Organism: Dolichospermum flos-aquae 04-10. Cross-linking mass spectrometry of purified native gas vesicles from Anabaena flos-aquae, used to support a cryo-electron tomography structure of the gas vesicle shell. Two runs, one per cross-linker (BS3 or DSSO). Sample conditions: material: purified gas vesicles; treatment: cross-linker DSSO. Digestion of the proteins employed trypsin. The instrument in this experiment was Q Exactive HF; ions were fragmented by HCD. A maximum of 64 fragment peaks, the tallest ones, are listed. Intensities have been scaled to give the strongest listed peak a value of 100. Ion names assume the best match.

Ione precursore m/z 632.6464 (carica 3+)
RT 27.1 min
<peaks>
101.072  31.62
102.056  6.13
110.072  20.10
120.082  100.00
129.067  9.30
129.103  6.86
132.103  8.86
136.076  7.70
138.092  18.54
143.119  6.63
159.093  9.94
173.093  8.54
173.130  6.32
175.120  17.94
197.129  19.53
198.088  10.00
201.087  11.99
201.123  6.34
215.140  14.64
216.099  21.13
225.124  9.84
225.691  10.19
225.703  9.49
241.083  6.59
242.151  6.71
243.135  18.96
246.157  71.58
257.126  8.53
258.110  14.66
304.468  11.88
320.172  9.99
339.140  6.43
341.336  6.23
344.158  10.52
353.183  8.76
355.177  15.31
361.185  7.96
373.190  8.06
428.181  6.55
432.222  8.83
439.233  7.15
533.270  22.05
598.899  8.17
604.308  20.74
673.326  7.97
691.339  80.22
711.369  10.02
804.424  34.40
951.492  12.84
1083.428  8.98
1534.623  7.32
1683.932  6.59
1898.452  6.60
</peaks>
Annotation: 120.08 -> imm. F; 691.34 -> y7; 246.16 -> y2; 804.42 -> y8; 101.07 -> imm. Q; 533.27 -> y5; 216.10 -> int. SQ; 604.31 -> y6; 243.14 -> b2; 175.12 -> y1; 258.11 -> int. QE; 215.14 -> a2; 951.49 -> y9; 344.16 -> y3-17; 198.09 -> int. SQ-18; 225.12 -> b2-18; 432.22 -> y4; 353.18 -> b3-18; 173.09 -> int. AT; 257.13 -> int. QQ; 673.33 -> y7-18; 361.19 -> y3; 242.15 -> int. LQ; 201.12 -> int. LS; 173.13 -> int. LS-28; 102.06 -> a1
Peptide: ELQETSQQFLSATADAR as its M+1 isotope
Match probability: 0.99
PTMs: none | Theoretical neutral mass: 1893.9068 Da | Bond coverage: 10 of 16 | Protein match: Gas vesicle protein GvpC (gvpC, A0ACC7S114) | Protein positions: 153-169 | Organism: Dolichospermum flos-aquae | Observed mass: 1894.917 Da (M+1 peak) | Stretches of unproven order: E1-L2, Q3-Q8